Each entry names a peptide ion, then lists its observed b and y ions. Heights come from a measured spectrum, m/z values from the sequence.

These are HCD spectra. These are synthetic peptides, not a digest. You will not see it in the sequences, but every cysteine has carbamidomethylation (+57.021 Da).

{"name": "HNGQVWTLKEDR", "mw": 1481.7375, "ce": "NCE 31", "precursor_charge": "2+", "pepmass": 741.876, "mz": [175.1190, 252.1091, 290.1459, 309.1306, 419.1885, 437.1891, 536.2576, 547.2834, 616.3251, 660.3675, 673.3466, 722.3369, 761.4152, 823.3846, 936.4686, 947.4945, 1046.5629, 1064.5636, 1174.6215, 1193.6062, 1231.6429, 1308.6332, 1345.6859], "intensity": [54, 99, 28, 13, 13, 32, 29, 15, 6, 16, 50, 8, 33, 5, 6, 69, 35, 5, 15, 4, 100, 21, 58], "ion": ["y1", "b2", "y2", "b3", "y3", "b4", "b5", "y4", "y10^2", "y5", "y11^2", "b6", "y6", "b7", "b8", "y7", "y8", "b9", "y9", "b10", "y10", "b11", "y11"]}

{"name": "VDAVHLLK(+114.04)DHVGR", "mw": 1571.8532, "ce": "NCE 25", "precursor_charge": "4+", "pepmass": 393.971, "mz": [215.1026, 232.1404, 234.6375, 286.1397, 331.2088, 396.8914, 413.2199, 429.9142, 453.5932, 468.2677, 469.7620, 491.9355, 526.3040, 583.2947, 594.8334, 644.3677, 825.4326, 938.5167], "intensity": [3, 3, 3, 1, 3, 25, 4, 8, 19, 3, 9, 100, 14, 3, 21, 3, 1, 1], "ion": ["b2", "y2", "y4^2", "b3", "y3", "y9^3", "y6^2", "y10^3", "y11^3", "y4", "y7^2", "y12^3", "y8^2", "y5", "y9^2", "y10^2", "y6", "y7"]}

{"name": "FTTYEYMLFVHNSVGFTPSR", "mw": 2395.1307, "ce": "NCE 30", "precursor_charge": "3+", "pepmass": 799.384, "mz": [175.1190, 249.1234, 350.1711, 359.2037, 460.2514, 551.2755, 600.8096, 607.3198, 664.3413, 674.3439, 730.8859, 763.4097, 796.4061, 850.4418, 877.9378, 942.4591, 964.4847, 1023.9907, 1074.5145, 1101.5436, 1125.0385, 1200.6119, 1347.6804, 1460.7645], "intensity": [19, 30, 4, 46, 16, 35, 15, 7, 54, 29, 32, 25, 36, 33, 49, 51, 75, 22, 44, 100, 6, 42, 38, 8], "ion": ["y1", "b2", "b3", "y3", "y4", "y10^2", "y11^2", "y5", "y6", "y12^2", "y13^2", "y7", "y14^2", "y8", "y15^2", "y16^2", "y9", "y17^2", "y18^2", "y10", "y19^2", "y11", "y12", "y13"]}

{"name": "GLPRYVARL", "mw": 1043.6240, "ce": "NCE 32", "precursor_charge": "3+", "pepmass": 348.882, "mz": [132.1019, 171.1128, 288.2030, 359.2401, 389.2401, 437.7665, 458.3085, 587.3300, 621.3719, 686.3984], "intensity": [14, 10, 2, 19, 16, 100, 10, 14, 24, 5], "ion": ["y1", "b2", "y2", "y3", "y6^2", "y7^2", "y4", "b5", "y5", "b6"]}

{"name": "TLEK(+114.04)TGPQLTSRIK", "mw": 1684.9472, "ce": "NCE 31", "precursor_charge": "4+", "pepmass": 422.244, "mz": [147.1128, 215.1390, 252.1686, 260.1969, 302.6925, 314.8625, 333.8697, 344.1816, 359.2345, 416.2980, 423.2638, 448.2649, 471.7902, 500.3009, 503.3300, 528.9738, 550.8248, 604.3777, 671.8937, 717.4617, 736.4150, 744.3887, 845.5203, 942.5731, 999.5945, 1100.6422], "intensity": [15, 41, 2, 6, 12, 11, 2, 5, 9, 4, 4, 3, 37, 33, 39, 3, 33, 100, 8, 59, 5, 3, 15, 2, 3, 2], "ion": ["y1", "b2", "y4^2", "y2", "y5^2", "y8^3", "y9^3", "b3", "y6^2", "y3", "y7^2", "y11^3", "y8^2", "y9^2", "y4", "y13^3", "y10^2", "y5", "y11^2", "y6", "y12^2", "b6", "y7", "y8", "y9", "y10"]}

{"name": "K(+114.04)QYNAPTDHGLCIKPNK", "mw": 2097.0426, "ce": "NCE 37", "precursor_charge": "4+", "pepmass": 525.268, "mz": [147.1128, 261.1557, 358.2085, 371.2037, 460.5749, 486.3035, 533.7949, 534.2671, 591.3084, 599.3875, 641.8323, 648.3100, 690.3586, 719.3471, 725.8772, 759.4182, 929.5237, 1066.5826], "intensity": [21, 22, 100, 27, 15, 21, 35, 30, 21, 6, 18, 32, 56, 13, 14, 17, 29, 10], "ion": ["y1", "y2", "y3", "b2", "y12^3", "y4", "y9^2", "b3", "y10^2", "y5", "y11^2", "b4", "y12^2", "b5", "y13^2", "y6", "y8", "y9"]}

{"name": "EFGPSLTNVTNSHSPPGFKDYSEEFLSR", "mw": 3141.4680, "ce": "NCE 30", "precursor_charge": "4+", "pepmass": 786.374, "mz": [175.1190, 277.1183, 334.1397, 522.3035, 637.3066, 651.3461, 733.3431, 739.3515, 766.3660, 780.3887, 787.8779, 788.3694, 804.3802, 833.3970, 836.4043, 838.0628, 867.4207, 875.7575, 879.9203, 904.7682, 937.1191, 948.4498, 956.1263, 991.9658, 1030.4840, 1048.9872, 1099.5111, 1145.5110, 1149.0453, 1206.0668, 1256.5906, 1671.8013], "intensity": [5, 13, 4, 11, 9, 18, 11, 3, 9, 11, 18, 14, 22, 4, 100, 56, 26, 13, 28, 16, 4, 8, 16, 10, 25, 9, 31, 28, 11, 10, 10, 4], "ion": ["y1", "b2", "b3", "y4", "y10^2", "y5", "y19^3", "y12^2", "y20^3", "y6", "y13^2", "b22^3", "y21^3", "b16^2", "y14^2", "y22^3", "y7", "y23^3", "y15^2", "y24^3", "y25^3", "y16^2", "y26^3", "y17^2", "y8", "y18^2", "y19^2", "y9", "y20^2", "y21^2", "y22^2", "y14"]}

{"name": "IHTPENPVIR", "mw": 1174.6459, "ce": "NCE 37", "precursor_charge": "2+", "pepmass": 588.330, "mz": [175.1190, 251.1503, 288.2030, 352.1979, 412.7349, 484.3242, 598.3671, 727.4097, 824.4625, 925.5101, 1062.5691], "intensity": [20, 78, 2, 16, 2, 11, 18, 6, 100, 44, 1], "ion": ["y1", "b2", "y2", "b3", "y7^2", "y4", "y5", "y6", "y7", "y8", "y9"]}

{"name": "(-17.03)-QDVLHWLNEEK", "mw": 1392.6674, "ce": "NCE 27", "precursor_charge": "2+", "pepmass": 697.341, "mz": [147.1128, 276.1554, 326.1347, 405.1980, 439.2187, 478.2352, 495.2456, 519.2409, 534.7773, 559.7669, 576.2776, 584.3115, 632.3250, 762.3569, 818.4043, 875.4410, 955.4632, 989.4839, 1068.5472, 1118.5265, 1247.5691], "intensity": [33, 47, 9, 9, 6, 86, 1, 30, 28, 5, 85, 26, 44, 31, 100, 30, 46, 17, 3, 42, 27], "ion": ["y1", "y2", "b3", "y3", "b4", "y7^2", "b8^2", "y4", "y8^2", "b9^2", "b5", "y9^2", "y5", "b6", "y6", "b7", "y7", "b8", "y8", "b9", "b10"]}

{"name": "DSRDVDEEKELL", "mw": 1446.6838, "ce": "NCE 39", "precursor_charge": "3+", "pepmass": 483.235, "mz": [132.1019, 203.0663, 237.6008, 245.1860, 344.6485, 359.1674, 374.2286, 474.1943, 502.3235, 537.7385, 545.2692, 573.2627, 602.2598, 631.3661, 658.8019, 688.2897, 760.4087, 817.3323, 946.3748, 1074.4698], "intensity": [90, 6, 9, 10, 2, 35, 1, 100, 16, 2, 26, 65, 28, 7, 5, 92, 3, 31, 39, 5], "ion": ["y1", "b2", "b4^2", "y2", "b6^2", "b3", "y3", "b4", "y4", "b9^2", "y9^2", "b5", "b10^2", "y5", "b11^2", "b6", "y6", "b7", "b8", "b9"]}

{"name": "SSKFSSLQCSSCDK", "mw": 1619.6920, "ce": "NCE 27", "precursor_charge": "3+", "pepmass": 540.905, "mz": [147.1128, 175.0713, 262.1397, 303.1663, 369.1951, 378.6362, 422.1704, 433.2243, 442.6655, 450.2347, 499.2075, 509.2024, 513.2397, 537.2667, 596.2344, 624.2988, 723.8212, 737.3828, 756.2651, 767.3372, 865.4414, 884.3237], "intensity": [3, 5, 3, 3, 6, 17, 6, 10, 11, 7, 2, 21, 5, 6, 49, 35, 6, 29, 100, 2, 9, 22], "ion": ["y1", "b2", "y2", "b3", "b7^2", "y6^2", "y3", "b8^2", "y7^2", "b4", "y8^2", "y4", "b9^2", "b5", "y5", "b6", "y12^2", "b7", "y6", "y13^2", "b8", "y7"]}